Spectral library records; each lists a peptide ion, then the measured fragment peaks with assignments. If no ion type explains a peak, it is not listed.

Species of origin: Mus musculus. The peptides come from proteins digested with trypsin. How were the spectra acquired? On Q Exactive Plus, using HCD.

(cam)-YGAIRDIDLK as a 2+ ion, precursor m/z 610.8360
(86.097 857) imm(L/I)
(112.087 50) imm(R-17)
(129.102 780) y1-18
(130.086 338) y1-17
(136.075 237) imm(Y)
(147.113 660) y1
(157.133 71) int. AI-28
(185.128 50) int. AI
(193.097 666) a1
(242.186 98) y2-18
(250.119 50) a2
(260.196 741) y2
(278.114 113) b2
(349.151 100) b3
(733.367 130) b6
(961.472 999) b8
(1000.581 181) y9
(1074.546 102) b9
Conf.: 90%

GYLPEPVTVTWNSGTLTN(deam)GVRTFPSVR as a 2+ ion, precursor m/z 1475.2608
(221.092 41) b2
(227.102 55) int. PE
(280.164 25) int. PVT-18
(298.176 17) int. PVT
(324.154 23) int. PEP
(334.175 17) b3
(423.223 71) int. PEPV
(458.270 64) y4
(605.336 51) y5
(623.340 30) int. PEPVTV
(706.386 50) y6
(756.394 30) b7
(862.478 83) y7
(956.508 39) b9
(1000.570 48) y9-18
(1001.559 115) y9-17
(1018.577 999) y9
(1057.556 21) b10
(1097.551 25) y20^2
(1115.584 51) y10-18
(1116.584 56) y10-17
(1133.607 63) y10
(1187.113 20) y22-17^2
(1187.620 40) y22-17^2 M+1
(1195.628 188) y22^2
(1217.623 27) y11-17
(1300.166 27) y24-17^2
(1308.669 79) y24^2
(1365.217 21) y25^2
(1466.266 106) precursor-18^2
(1466.749 238) precursor-17^2
(1575.823 25) y15-17
(1875.950 24) y17-17
(1914.911 47) b18-17
(1931.937 179) b18
(1976.963 21) y18-17
(2373.187 22) y22-17
Conf.: 99%